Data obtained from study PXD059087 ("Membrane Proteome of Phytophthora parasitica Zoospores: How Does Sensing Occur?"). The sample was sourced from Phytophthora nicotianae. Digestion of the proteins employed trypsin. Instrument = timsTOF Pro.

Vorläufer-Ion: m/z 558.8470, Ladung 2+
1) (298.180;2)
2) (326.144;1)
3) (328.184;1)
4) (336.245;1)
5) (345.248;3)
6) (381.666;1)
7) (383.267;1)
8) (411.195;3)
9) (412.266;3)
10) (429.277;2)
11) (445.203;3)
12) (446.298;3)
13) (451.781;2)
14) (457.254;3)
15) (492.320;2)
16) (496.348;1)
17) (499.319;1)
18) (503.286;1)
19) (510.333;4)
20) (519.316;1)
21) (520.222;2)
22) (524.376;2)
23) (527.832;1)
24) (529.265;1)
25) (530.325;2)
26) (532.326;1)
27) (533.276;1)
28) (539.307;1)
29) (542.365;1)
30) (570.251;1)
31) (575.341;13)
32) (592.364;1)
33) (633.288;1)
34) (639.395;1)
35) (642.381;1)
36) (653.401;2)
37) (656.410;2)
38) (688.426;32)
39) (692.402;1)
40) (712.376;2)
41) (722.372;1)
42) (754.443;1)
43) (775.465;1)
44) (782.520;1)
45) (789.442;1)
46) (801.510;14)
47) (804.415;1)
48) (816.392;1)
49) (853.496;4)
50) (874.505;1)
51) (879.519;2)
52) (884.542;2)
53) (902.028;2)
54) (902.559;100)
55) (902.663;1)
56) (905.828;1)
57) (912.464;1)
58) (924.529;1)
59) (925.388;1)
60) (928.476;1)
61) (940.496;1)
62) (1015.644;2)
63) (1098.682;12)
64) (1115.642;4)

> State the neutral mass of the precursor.
Taking the proton mass 1.00728 off the m/z and then multiplying by 2 gives 1115.679 Da.

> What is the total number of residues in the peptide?
Length: 10 residues.

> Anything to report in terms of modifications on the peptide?
Modifications to report: none.

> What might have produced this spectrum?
{"TITLLETVVK": "99%"}

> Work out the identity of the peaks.
b3-H2O 298.18 | y3 345.25 | y4 446.30 | y8^2+ 451.78 | y9-H2O^2+ 499.32 | y5 575.34 | y6 688.43 | b7-H2O 754.44 | y7 801.51 | y8-H2O 884.54 | y8 902.56 | y9 1015.64

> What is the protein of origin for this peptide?
PCI domain-containing protein (L915_03600, W2JJD9), residues 37 to 46; number of other genes with the same peptide: 3.